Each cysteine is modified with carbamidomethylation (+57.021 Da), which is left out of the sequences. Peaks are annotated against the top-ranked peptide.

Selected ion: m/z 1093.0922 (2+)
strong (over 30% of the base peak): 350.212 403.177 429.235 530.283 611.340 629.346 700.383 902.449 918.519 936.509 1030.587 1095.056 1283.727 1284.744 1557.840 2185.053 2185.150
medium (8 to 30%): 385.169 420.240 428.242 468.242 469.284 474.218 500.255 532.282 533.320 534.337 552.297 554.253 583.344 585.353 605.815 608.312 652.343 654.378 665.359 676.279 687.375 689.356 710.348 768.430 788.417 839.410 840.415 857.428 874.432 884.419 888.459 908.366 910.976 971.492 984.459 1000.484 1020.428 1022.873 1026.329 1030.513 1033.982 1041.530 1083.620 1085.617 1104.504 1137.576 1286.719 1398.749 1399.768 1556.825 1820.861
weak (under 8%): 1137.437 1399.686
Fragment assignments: 420.24 -> y4+ | 533.32 -> y5+ | 1030.59 -> y9+ | 1283.73 -> y12+ | 1398.75 -> y13+ | 1556.83 -> y15+ | 429.24 -> b4+ | 530.28 -> b5+ | 629.35 -> b6+ | 700.38 -> b7+ | 902.45 -> b9+ | 971.49 -> y19-NH3++ | 611.34 -> b6-H2O+ | 884.42 -> b9-H2O+ | 1137.58 -> b12-H2O+ | 2185.15 -> parent+ | 403.18 -> internal SDTV
Peptide call: LLSDTVASDPGVLQQQLATTK 90%
Modifications: none; Elemental formula: C94H161N25O34; Theoretical neutral mass: 2184.1638 Da; Explained intensity: 38%; Backbone bonds with an ion: 9 of 20; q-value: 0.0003; Organism: Mus musculus; Precursor neutral mass: 2184.170 Da

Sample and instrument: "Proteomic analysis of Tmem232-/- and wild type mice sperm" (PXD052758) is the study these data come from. Source organism: Mus musculus. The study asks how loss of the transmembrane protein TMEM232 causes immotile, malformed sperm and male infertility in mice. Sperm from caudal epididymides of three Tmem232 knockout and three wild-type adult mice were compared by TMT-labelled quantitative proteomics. Proteins were cut into peptides with trypsin. Spectrometer: timsTOF Pro. Peaks come from MaxQuant's processed lists, in which most multiply charged fragments are given as 1+.